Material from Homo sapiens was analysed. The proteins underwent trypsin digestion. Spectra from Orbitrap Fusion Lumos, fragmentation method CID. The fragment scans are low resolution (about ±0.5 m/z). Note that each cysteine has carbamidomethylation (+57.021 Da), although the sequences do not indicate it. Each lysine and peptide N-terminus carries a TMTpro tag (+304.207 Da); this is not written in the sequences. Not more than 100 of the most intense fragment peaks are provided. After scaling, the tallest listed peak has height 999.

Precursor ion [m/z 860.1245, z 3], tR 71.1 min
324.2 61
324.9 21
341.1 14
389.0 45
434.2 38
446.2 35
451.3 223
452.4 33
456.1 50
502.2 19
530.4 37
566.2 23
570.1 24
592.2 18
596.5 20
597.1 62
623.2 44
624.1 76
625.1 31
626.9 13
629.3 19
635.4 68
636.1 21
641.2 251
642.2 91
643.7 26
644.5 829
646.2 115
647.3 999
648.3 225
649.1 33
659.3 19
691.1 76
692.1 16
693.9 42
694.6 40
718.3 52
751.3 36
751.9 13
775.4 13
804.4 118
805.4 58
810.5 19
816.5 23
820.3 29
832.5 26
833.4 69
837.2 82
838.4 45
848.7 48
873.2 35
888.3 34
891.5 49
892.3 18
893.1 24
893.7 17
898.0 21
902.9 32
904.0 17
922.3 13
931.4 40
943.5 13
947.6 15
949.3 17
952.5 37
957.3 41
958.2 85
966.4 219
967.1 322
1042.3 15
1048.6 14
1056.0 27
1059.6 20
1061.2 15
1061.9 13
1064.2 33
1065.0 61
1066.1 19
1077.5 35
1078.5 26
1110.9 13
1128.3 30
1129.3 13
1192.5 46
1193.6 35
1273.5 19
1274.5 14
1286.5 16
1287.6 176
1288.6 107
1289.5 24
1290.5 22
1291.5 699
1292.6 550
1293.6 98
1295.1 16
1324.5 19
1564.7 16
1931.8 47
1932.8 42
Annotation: {"451.3": "y_1+ +K", "647.3": "y_3+ +PV", "324.2": "y_3++", "718.3": "y_4+ +A", "832.5": "y_6+ +GG", "1287.6": "y_10+", "644.5": "y_10++", "693.9": "y_11++ +V", "751.3": "y_12++ +D", "804.4": "b_5+", "891.5": "b_6+ +S", "1077.5": "b_7+ +W", "1192.5": "b_8+ +D", "1291.5": "b_9+ +V", "646.2": "b_9++", "816.5": "b_12++ +PEN", "1931.8": "b_16+", "966.4": "b_16++", "1059.6": "b_7-H2O+", "957.3": "b_16-H2O++", "452.4": "y_1+ isotope", "648.3": "y_3+ isotope", "805.4": "b_5+ isotope", "1078.5": "b_7+ isotope", "1193.6": "b_8+ isotope", "1288.6": "y_10+ isotope", "1292.6": "b_9+ isotope", "1932.8": "b_16+ isotope"}
First choice: ESAVLSWDVPENDGGAPVK
Confidence in the match: 0.99
PTMs: only the fixed ones; Mass error: -2.1 ppm; Protein: Titin (TTN, Q8WZ42); Neutral mass: 2577.352 Da; Stretches of unproven order: E1-L5, P10-N12, P17-V18